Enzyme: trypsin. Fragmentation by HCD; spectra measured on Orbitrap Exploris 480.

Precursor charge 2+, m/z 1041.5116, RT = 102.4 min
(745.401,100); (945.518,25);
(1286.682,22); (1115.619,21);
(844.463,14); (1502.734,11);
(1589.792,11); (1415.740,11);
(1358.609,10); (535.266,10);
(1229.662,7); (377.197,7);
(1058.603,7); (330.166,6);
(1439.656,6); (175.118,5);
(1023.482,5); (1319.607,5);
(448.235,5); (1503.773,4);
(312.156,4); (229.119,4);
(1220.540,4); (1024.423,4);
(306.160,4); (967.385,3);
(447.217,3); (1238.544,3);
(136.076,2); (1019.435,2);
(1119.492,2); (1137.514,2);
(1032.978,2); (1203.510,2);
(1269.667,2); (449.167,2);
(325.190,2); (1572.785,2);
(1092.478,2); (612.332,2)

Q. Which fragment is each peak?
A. y1 (175.118), y2 (306.160), y3 (377.197), y4 (448.235), y5 (535.266), y7 (745.401), y8 (844.463), y9 (945.518), y10 (1058.603), y11 (1115.619), y12 (1229.662), y13 (1286.682), y14 (1415.740), y15 (1502.734), y16 (1589.792), b2 (229.119), b3 (330.166), b9 (967.385), b10 (1024.423), b11 (1137.514), b12 (1238.544), y13-NH3 (1269.667), y16-NH3 (1572.785), b3-H2O (312.156), b11-H2O (1119.492), b12-H2O (1220.540), b13-H2O (1319.607), immonium Y (136.076)

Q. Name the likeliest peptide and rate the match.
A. IDTYSSEGNGLTVPISAAMR 0.99

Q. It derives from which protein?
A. Conserved hypothetical exported protein (RL4535, Q1MAL9, Rhizobium johnstonii), residues 122 to 141 (other genes whose proteins hold it: 6).

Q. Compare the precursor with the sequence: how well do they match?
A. theoretical_mz=1041.5122; error=-0.6 ppm.

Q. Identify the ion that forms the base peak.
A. What appears at m/z 745.401 is y7, namely the last 7 residues (PISAAMR), charge 1+.